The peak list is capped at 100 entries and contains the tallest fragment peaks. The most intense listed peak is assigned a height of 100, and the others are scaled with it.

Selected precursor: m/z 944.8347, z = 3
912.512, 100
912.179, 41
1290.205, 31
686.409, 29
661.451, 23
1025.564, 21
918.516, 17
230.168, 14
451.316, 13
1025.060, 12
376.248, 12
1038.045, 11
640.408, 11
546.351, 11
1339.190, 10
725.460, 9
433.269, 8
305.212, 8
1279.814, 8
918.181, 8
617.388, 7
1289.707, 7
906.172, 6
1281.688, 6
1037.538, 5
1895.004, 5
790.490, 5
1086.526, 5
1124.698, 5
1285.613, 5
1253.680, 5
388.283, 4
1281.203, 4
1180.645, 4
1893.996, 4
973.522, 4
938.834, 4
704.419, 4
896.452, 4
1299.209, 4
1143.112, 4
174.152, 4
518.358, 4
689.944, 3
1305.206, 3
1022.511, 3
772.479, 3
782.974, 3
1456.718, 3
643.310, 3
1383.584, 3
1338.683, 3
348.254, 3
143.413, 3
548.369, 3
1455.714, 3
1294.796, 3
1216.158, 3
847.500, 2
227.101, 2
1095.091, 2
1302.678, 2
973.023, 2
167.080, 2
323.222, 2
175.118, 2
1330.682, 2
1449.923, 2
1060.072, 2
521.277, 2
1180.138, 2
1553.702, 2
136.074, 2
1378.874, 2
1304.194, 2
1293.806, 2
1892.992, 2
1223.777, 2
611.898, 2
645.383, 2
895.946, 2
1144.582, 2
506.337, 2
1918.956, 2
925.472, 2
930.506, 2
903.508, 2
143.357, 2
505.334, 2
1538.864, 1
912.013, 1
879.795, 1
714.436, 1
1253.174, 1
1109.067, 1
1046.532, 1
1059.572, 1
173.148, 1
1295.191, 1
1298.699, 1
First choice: (tmtpro)-AGLAS(ph)PEEEDAVGK(tmtpro)EPLK(tmtpro) (confident, 99%)
Mods: a TMTpro tag on the N-terminus, phosphorylation on S5, a TMTpro tag on K14 and a TMTpro tag on K18
Monoisotopic mass: 2831.5139 Da
Mass error: -11.2 ppm
Explained intensity: 65%
Bond coverage: 15 of 17
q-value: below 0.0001
Protein match: Protein timeless homolog (TIMELESS, Q9UNS1)
Precursor neutral mass: 2831.482 Da
Order taken from the database: P6-E7, P16-L17
Fragment ions: 451.316 y1; 661.451 y3; 790.490 y4; 611.898 y5++; 1279.814 y6; 640.408 y6++; 1378.874 y7; 689.944 y7++; 1449.923 y8; 725.460 y8++; 782.974 y9++; 847.500 y10++; 912.013 y11++; 1025.060 y13++; 376.248 b1; 433.269 b2; 546.351 b3; 617.388 b4; 1383.584 b10; 1553.702 b12; 1086.526 b15++; 772.479 y4-H2O; 903.508 y11-NH3++; 1059.572 y14-H3PO4++; 1095.091 y15-H3PO4++; 1180.138 y17-H3PO4++; 686.409 b5-H3PO4; 1285.613 b10-H3PO4; 1455.714 b12-H3PO4; 973.023 b14-H3PO4++; 1037.538 b15-H3PO4++; 348.254 a1; 518.358 a3; 912.179 precursor-H3PO4+++; 938.834 precursor-H2O+++; 227.101 int. PE; 305.212 whole tag; 912.512 precursor-H3PO4+++ isotope; 973.522 b14-H3PO4++ isotope; 1025.564 y13++ isotope; 1038.045 b15-H3PO4++ isotope; 1060.072 y14-H3PO4++ isotope; 1180.645 y17-H3PO4++ isotope; 1456.718 b12-H3PO4 isotope

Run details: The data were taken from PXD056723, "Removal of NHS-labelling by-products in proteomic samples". The study covers Homo sapiens and Bos taurus. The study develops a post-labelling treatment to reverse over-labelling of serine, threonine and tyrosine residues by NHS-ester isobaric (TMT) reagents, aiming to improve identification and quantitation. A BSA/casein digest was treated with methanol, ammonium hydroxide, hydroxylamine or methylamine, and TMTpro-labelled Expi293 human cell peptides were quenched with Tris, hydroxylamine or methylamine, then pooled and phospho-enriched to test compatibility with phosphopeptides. Recorded for this sample: strain: Expi293; material: cell line tryptic peptides; treatment: pooled quench conditions; extract: phosphopeptide enriched (Zr IMAC); pooled channels: Tris, hydroxylamine, methylamine quench. Cleavage enzyme: trypsin. The spectra come from Orbitrap Ascend, and fragmentation was by HCD.